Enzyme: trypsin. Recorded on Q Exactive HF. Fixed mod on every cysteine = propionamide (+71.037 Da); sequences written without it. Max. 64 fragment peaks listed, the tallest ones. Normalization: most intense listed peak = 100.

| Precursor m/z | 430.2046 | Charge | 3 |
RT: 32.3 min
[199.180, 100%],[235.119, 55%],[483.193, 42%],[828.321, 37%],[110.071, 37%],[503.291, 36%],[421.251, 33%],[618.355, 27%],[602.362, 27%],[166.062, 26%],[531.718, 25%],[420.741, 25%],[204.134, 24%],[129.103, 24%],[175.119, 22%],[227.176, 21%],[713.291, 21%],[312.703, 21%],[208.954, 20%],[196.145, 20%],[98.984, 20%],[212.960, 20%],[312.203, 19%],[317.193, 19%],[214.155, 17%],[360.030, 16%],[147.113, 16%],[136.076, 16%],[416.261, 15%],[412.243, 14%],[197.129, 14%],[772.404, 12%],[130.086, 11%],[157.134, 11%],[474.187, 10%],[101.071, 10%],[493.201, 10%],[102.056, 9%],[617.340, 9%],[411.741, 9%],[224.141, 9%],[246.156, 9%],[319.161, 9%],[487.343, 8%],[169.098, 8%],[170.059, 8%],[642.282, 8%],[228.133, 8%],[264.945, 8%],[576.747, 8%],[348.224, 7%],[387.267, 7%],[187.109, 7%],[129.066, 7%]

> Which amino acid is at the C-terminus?
Lysine [K].

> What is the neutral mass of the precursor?
1287.592 Da, which is the difference m/z − 1.00728 multiplied by 3.

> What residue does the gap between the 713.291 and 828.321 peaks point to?
The gap amounts to 115.030; the matching residue is asparagine (N) with deamidation at residue mass 115.027.

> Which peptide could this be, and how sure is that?
- LIPHN(deam)GYCDGK | 99%

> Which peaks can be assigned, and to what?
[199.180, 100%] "a2",[235.119, 55%] "?",[483.193, 42%] "y8 2+",[828.321, 37%] "y7",[110.071, 37%] "imm. H",[503.291, 36%] "?",[421.251, 33%] "?",[618.355, 27%] "?",[602.362, 27%] "?",[166.062, 26%] "?",[531.718, 25%] "y9 2+",[420.741, 25%] "?",[204.134, 24%] "y2",[129.103, 24%] "y1-H2O",[175.119, 22%] "?",[227.176, 21%] "b2",[713.291, 21%] "y6",[312.703, 21%] "?",[208.954, 20%] "?",[196.145, 20%] "?",[98.984, 20%] "?",[212.960, 20%] "?",[312.203, 19%] "?",[317.193, 19%] "?",[214.155, 17%] "?",[360.030, 16%] "?",[147.113, 16%] "y1",[136.076, 16%] "imm. Y",[416.261, 15%] "?",[412.243, 14%] "?",[197.129, 14%] "?",[772.404, 12%] "?",[130.086, 11%] "y1-NH3",[157.134, 11%] "?",[474.187, 10%] "y8-H2O 2+",[101.071, 10%] "?",[493.201, 10%] "?",[102.056, 9%] "?",[617.340, 9%] "?",[411.741, 9%] "?",[224.141, 9%] "?",[246.156, 9%] "?",[319.161, 9%] "y3",[487.343, 8%] "?",[169.098, 8%] "?",[170.059, 8%] "?",[642.282, 8%] "?",[228.133, 8%] "?",[264.945, 8%] "?",[576.747, 8%] "?",[348.224, 7%] "?",[387.267, 7%] "?",[187.109, 7%] "y2-NH3",[129.066, 7%] "?"